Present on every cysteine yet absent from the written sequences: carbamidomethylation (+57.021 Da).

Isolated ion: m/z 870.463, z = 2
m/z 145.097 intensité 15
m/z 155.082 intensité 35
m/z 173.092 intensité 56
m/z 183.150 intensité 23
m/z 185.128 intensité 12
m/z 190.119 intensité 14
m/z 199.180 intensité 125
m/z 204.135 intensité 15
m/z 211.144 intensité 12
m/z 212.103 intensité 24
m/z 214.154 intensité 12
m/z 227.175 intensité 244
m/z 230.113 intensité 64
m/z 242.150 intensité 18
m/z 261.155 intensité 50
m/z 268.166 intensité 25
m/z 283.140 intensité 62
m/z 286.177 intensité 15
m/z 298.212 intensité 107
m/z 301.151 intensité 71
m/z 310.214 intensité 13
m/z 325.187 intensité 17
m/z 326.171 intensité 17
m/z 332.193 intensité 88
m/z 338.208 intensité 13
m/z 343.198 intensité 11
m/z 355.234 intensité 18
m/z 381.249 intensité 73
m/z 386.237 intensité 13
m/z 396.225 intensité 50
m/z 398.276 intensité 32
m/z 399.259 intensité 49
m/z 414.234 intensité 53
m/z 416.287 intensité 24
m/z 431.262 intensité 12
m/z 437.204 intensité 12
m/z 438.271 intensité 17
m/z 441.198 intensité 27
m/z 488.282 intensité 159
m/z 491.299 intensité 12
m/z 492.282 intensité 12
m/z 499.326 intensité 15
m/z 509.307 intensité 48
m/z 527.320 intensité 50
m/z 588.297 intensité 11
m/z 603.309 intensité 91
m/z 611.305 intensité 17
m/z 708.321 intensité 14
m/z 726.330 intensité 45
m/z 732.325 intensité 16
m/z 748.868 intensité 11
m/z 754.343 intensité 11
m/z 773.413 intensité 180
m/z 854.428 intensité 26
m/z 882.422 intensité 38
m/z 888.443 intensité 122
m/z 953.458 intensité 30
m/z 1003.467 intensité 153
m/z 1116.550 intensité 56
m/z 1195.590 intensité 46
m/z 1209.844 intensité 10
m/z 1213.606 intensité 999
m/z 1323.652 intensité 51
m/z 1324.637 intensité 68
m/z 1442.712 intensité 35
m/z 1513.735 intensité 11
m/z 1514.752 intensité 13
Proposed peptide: LLATQPIDN(deam)GIDGVAGGK (0.99)
Molecular formula: C75H126N20O27
Monoisotopic mass: 1738.9101 Da
Intensity explained: 87%
Cleavages seen: 14 of 17
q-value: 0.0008
Precursor neutral mass: 1738.911 Da
Order taken from the database: G10-I11, G17-K18
Identified fragments: 145.10 int AT-CO | 155.08 int AT-H2O | 173.09 int AT | 183.15 int PI-CO | 185.13 int LA | 199.18 a2 | 204.14 y2 | 211.14 int PI | 212.10 int TQ-H2O | 227.18 b2 | 230.11 int TQ | 261.16 y3 | 268.17 int LAT-H2O | 283.14 int ATQ-H2O | 286.18 int LAT | 298.21 b3 | 301.15 int ATQ | 326.17 int PID | 332.19 y4 | 381.25 b4-H2O | 399.26 b4 | 414.23 y5-NH3 | 431.26 y5 | 441.20 int PIDN(deam) | 488.28 y6 | 499.33 a5 | 509.31 b5-H2O | 527.32 b5 | 603.31 y7 | 611.31 int PIDN(deam)GI | 748.87 y16-NH3^2 | 773.41 y9 | 888.44 y10 | 1003.47 y11 | 1116.55 y12 | 1195.59 y13-H2O | 1213.61 y13 | 1323.65 y14-H2O | 1324.64 y14-NH3 | 1442.71 y15 | 1513.74 y16

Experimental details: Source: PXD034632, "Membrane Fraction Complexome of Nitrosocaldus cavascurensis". The sample was sourced from Candidatus Nitrosocaldus cavascurensis. Recorded for this sample: material: cell membrane fraction; medium: freshwater medium with 1 mM ammonium chloride and 1 mM pyruvate; setting: bioreactor batch culture at 68 °C, pH 7.0; extract: n-dodecyl-beta-D-maltoside solubilized membrane proteins, blue-native PAGE gel bands. Protease for the digest: trypsin. Which instrument? Q Exactive HF. Peaks come from MaxQuant's processed lists, in which most multiply charged fragments are given as 1+.